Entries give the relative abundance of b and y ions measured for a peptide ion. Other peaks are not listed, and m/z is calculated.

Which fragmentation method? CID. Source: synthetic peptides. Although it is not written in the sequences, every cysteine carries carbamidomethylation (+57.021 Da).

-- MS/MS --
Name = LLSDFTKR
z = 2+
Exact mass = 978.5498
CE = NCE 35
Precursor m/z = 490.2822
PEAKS
175.119(30) y1,
227.175(160) b2,
276.169(30) y4++,
303.214(20) y2,
314.207(30) b3,
377.198(580) y6++,
404.262(50) y3,
429.234(50) b4,
433.740(300) y7++,
551.330(150) y4,
576.303(20) b5,
666.357(110) y5,
753.389(1000) y6,
805.445(20) b7,
866.473(30) y7

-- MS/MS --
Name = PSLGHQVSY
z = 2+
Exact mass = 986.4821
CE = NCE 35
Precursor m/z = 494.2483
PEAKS
182.081(380) y1,
185.092(90) b2,
246.632(10) b5++,
269.113(770) y2,
298.176(50) b3,
310.661(360) b6++,
345.664(20) y6++,
355.198(30) b4,
360.195(370) b7++,
368.182(70) y3,
402.206(20) y7++,
403.711(920) b8++,
445.722(30) y8++,
620.315(310) b6,
633.299(70) y5,
690.321(120) y6,
719.383(1000) b7,
803.405(170) y7,
806.416(270) b8,
890.437(130) y8

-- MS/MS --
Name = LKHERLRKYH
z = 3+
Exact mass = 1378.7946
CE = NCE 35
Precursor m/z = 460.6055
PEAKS
156.077(65) y1,
242.186(65) b2,
436.764(174) y6++,
501.286(413) y7++,
508.288(65) b4,
531.338(174) b8++,
569.815(1000) y8++,
612.870(283) b9++,
633.863(261) y9++

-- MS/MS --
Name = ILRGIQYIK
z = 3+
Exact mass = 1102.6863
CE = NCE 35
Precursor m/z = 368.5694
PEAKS
130.602(30) y2++,
147.113(50) y1,
212.134(20) y3++,
227.175(70) b2,
260.197(30) y2,
276.163(70) y4++,
277.195(120) b5++,
332.705(30) y5++,
341.224(140) b6++,
423.260(380) y3,
439.266(740) y7++,
440.298(140) b4,
495.808(1000) y8++,
551.319(290) y4,
553.382(90) b5,
681.441(20) b6,
844.504(30) b7

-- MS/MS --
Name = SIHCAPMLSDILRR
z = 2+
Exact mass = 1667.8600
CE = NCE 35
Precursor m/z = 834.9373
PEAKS
331.220(11) y2,
338.182(221) b3,
399.175(11) b7++,
436.769(11) y7++,
444.304(74) y3,
455.717(32) b8++,
498.213(263) b4,
499.233(63) b9++,
502.289(32) y8++,
550.816(137) y9++,
556.747(42) b10++,
557.388(895) y4,
569.250(368) b5,
586.334(74) y10++,
613.289(95) b11++,
666.303(179) b6,
669.831(84) b12++,
672.415(126) y5,
734.879(631) y12++,
747.881(42) b13++,
759.447(147) y6,
791.421(347) y13++,
797.343(189) b7,
872.531(53) y7,
910.427(147) b8,
997.459(116) b9,
1003.572(42) y8,
1100.625(421) y9,
1112.486(1000) b10,
1171.662(179) y10,
1225.570(221) b11,
1331.692(84) y11,
1338.654(74) b12,
1468.751(21) y12,
1494.756(411) b13

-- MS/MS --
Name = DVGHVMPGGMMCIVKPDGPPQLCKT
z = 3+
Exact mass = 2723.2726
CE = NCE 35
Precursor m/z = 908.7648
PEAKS
408.191(20) y3,
409.183(130) b4,
425.697(20) b9++,
491.218(30) b10++,
508.251(200) b5,
521.275(20) y4,
556.738(30) b11++,
620.821(50) y11++,
636.753(30) b12++,
639.292(240) b6,
670.356(20) y12++,
693.295(50) b13++,
736.345(10) b7,
742.829(40) b14++,
746.387(30) y6,
793.366(10) b8,
806.913(20) y14++,
843.439(50) y7,
850.388(30) b9,
855.403(20) b16++,
872.433(30) y15++,
900.461(130) y8,
941.428(20) b18++,
966.464(20) y17++,
981.428(40) b10,
994.975(70) y18++,
1015.488(20) y9,
1043.501(1000) y19++,
1102.510(60) b21++,
1109.021(890) y20++,
1112.469(380) b11,
1158.556(470) y21++,
1159.052(220) b22++,
1239.067(80) b23++,
1240.635(120) y11,
1255.596(30) y23++,
1272.499(30) b12,
1339.704(40) y12,
1385.583(40) b13,
1484.652(100) b14,
1612.819(20) y14

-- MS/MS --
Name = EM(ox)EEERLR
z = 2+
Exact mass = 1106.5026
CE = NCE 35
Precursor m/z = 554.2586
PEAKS
175.119(222) y1,
287.177(444) y4++,
288.203(222) y2,
351.698(556) y5++,
416.220(222) y6++,
444.304(556) y3,
489.737(1000) y7++,
535.170(333) b4,
573.347(889) y4,
702.389(111) y5,
933.398(222) b7